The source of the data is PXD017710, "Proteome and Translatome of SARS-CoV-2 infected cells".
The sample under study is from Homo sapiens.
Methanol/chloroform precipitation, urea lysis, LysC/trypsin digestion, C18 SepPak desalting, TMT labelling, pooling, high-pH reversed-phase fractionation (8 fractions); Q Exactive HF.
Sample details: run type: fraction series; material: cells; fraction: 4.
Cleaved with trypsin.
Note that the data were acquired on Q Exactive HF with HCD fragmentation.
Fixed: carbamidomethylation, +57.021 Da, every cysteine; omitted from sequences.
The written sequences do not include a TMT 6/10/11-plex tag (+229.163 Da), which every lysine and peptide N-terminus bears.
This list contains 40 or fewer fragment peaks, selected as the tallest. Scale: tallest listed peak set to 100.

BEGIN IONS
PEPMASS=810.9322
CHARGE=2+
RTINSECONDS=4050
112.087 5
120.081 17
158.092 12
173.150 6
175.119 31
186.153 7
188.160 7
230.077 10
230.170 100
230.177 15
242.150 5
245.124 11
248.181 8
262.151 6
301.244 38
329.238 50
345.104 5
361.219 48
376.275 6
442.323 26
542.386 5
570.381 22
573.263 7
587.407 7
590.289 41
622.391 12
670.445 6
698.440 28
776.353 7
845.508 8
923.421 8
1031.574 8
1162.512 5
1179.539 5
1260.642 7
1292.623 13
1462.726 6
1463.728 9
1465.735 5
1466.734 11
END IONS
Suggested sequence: VLQQFADNDVSR (0.99)
PTMs: only the fixed ones
Monoisotopic mass: 1619.8470 Da
Share of listed intensity explained: 84%
Cleavages seen: 9 of 11
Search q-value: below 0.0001
Matched peaks:
mz,ion
112.087,Imm-R-NH3
120.081,Imm-F
158.092,y1-NH3
175.119,y1
230.077,int DN
230.170,intact tag
242.150,int LQ
245.124,y2-NH3
262.151,y2
301.244,a1
329.238,b1
345.104,int DND
361.219,y3
442.323,b2
542.386,a3
570.381,b3
573.263,y5-NH3
590.289,y5
670.445,a4
698.440,b4
776.353,y7
845.508,b5
923.421,y8
1031.574,b7
1162.512,y10-NH3
1179.539,y10
1260.642,b9
1292.623,y11